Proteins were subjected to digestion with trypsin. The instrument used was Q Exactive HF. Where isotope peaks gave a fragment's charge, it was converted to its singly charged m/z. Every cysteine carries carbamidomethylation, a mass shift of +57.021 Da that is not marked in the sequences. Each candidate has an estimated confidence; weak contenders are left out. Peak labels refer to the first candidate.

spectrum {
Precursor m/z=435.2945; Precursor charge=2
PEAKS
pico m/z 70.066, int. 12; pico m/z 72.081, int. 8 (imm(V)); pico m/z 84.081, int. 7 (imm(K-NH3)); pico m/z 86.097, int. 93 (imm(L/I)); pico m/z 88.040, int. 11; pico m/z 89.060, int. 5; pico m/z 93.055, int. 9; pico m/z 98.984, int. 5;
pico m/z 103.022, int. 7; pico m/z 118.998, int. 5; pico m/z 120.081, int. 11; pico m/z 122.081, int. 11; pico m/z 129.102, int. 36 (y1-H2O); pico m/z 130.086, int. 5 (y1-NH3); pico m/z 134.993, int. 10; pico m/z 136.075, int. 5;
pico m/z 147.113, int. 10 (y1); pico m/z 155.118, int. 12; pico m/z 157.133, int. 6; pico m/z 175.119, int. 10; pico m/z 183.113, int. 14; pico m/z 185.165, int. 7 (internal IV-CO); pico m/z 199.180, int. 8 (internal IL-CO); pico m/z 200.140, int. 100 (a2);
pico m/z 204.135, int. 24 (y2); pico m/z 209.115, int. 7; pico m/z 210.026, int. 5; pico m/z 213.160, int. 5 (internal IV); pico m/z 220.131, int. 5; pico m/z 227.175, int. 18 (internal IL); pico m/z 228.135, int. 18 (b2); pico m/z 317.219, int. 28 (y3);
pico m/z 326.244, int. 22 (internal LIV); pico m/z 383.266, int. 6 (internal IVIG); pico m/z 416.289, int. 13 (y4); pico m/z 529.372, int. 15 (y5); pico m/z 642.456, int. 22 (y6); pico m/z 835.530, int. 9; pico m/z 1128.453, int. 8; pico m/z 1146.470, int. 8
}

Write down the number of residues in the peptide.
It has 8 residues.

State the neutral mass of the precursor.
A neutral mass of 868.574 Da follows from (m/z − 1.00728) × 2.

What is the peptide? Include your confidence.
1. NILIVIGK 0.99

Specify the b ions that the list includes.
b2.

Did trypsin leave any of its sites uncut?
Zero missed sites.

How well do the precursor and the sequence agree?
The calculated m/z comes out at 435.2946, for an error of -0.2 ppm.

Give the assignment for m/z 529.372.
That peak, m/z 529.372, is y5: the last 5 residues (IVIGK), charge 1+.